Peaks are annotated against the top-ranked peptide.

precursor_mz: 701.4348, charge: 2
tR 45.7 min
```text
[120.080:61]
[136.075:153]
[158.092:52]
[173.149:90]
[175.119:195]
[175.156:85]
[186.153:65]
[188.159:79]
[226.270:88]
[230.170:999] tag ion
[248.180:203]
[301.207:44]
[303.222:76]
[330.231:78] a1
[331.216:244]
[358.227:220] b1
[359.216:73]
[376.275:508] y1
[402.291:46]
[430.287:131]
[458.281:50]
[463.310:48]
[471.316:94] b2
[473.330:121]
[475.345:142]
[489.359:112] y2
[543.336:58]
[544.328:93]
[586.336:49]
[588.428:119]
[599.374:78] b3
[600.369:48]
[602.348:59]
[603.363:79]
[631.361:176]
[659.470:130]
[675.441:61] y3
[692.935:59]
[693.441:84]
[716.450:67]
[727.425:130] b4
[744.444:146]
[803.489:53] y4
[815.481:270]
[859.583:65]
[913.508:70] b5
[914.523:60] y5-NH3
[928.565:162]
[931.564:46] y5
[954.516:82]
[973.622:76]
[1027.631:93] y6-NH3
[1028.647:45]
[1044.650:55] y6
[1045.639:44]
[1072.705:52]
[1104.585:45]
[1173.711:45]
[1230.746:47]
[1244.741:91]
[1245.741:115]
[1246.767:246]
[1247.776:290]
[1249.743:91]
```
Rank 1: [TMT6plex]-QIQQWIK[TMT6plex] [near certain, 99%]
Mods: a TMT 6/10/11-plex tag on the N-terminus and a TMT 6/10/11-plex tag on K7 | Formula: C60[13C]8H110N14[15N]2O15 | Matched intensity: 35% | Source protein: Translation initiation factor IF-3, mitochondrial (MTIF3, Q9H2K0) | Position in protein: 178-184 | Residues the ladder does not order: none

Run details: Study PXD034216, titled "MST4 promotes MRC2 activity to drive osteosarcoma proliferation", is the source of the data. The sample material stems from Homo sapiens. The sample: strain: SaOS-2; material: osteosarcoma cells; tmt mix: MST4 overexpression and empty vector control, three replicates each. Peptides were produced with trypsin as the protease. MS/MS on Orbitrap Fusion, fragmentation by HCD.